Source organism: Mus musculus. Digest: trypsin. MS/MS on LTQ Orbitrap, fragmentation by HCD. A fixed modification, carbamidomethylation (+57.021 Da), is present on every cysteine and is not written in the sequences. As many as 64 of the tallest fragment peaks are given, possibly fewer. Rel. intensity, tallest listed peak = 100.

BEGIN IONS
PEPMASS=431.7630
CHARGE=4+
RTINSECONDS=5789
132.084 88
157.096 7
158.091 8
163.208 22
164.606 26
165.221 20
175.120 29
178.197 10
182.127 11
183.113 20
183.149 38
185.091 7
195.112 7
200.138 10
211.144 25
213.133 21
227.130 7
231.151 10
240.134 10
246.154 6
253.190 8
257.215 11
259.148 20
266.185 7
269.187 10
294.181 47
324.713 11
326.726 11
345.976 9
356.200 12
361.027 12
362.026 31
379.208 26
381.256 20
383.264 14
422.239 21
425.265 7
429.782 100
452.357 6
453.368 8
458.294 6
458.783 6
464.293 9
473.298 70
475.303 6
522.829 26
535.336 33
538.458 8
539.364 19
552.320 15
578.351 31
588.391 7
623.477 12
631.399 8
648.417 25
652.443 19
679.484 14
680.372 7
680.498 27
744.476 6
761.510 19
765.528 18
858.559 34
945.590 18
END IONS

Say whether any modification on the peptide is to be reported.
Modified: yes (dimethylation on the N-terminus and dimethylation on K12).

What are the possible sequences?
[Dimethyl]-MVPPVQVSPLIK[Dimethyl]FGR
Estimated confidence: probable, 90%

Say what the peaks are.
y1 +R = 175.120; y3 +FG = 379.208; y4 +K[Dimethyl] = 535.336; y5 +I = 648.417; y5++ = 324.713; y6 +L = 761.510; y6++ = 381.256; y7 +P = 858.559; y7++ = 429.782; y8 +S = 945.590; y8++ = 473.298; y9++ +V = 522.829; b2 +[Dimethyl]-MV = 259.148; b3 +P = 356.200; b5 +PV = 552.320; b6 +Q = 680.372; y1-NH3 = 158.091; y5-NH3 = 631.399; y6-NH3 = 744.476; y8-H2O++ = 464.293; y10-NH3++ = 578.351; a1 = 132.084; a2 = 231.151; internal SP-CO = 157.096; internal PL-CO = 183.149; internal SP = 185.091; internal PP = 195.112; internal PL = 211.144; internal VPP = 294.181; internal PPVQ = 422.239

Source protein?
ATP synthase F(0) complex subunit e, mitochondrial (Atp5me, Q06185), residues 1 to 15.